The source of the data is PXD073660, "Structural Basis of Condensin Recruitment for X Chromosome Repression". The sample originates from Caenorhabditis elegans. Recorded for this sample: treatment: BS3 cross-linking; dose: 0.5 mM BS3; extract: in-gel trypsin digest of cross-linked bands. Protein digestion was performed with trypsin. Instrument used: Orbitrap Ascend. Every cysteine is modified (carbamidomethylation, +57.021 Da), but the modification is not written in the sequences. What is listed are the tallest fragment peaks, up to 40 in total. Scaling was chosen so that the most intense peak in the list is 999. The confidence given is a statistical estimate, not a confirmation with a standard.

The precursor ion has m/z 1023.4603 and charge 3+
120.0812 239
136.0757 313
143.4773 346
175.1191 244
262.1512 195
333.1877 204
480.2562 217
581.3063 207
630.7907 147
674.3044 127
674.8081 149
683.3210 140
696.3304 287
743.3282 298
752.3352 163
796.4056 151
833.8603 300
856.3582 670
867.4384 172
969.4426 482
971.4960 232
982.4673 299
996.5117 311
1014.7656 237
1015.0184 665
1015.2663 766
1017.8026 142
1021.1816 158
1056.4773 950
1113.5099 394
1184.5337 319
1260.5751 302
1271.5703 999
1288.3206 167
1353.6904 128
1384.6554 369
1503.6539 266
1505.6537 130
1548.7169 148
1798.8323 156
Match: not identified
Measured neutral mass: 3067.359 Da